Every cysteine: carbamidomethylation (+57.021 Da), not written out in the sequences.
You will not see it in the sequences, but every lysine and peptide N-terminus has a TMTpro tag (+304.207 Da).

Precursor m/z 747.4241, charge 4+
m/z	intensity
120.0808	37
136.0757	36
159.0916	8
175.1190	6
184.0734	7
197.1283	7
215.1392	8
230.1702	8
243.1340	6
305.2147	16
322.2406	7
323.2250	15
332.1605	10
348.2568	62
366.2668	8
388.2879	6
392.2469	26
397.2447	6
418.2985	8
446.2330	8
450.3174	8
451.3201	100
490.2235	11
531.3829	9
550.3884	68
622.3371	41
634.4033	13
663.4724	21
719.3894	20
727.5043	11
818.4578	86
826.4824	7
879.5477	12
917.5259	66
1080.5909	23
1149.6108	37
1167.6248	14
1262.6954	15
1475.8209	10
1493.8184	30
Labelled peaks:
y1 451.32
y2 550.39
y3 663.47
y5 879.55
b3 622.34
b4 719.39
b5 818.46
b6 917.53
b7 1080.59
b8 1167.62
y10-NH3 1475.82
b8-H2O 1149.61
b9-H2O 1262.70
int PV 197.13
int IT 215.14
int LE 243.13
Y immonium 136.08
tag ion 305.21
Proposed peptide: TSEPVVYSLITLLEEESEIVK
P(correct): 99%
Precursor error: +0.5 ppm
Intensity explained: 65%
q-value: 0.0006
Taxon: Rattus norvegicus
Residues the ladder does not order: T1-E3, L9-E16, S17-E18

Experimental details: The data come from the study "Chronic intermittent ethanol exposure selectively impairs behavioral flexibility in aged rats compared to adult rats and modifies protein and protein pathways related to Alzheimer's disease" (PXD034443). The material is from Rattus norvegicus. Conditions of this sample: material: hippocampus; time: aged (70 weeks old at start); tmt mix: ethanol gavage and water gavage rats; fraction: 2. Proteolysis: trypsin. Instrument = Q Exactive HF.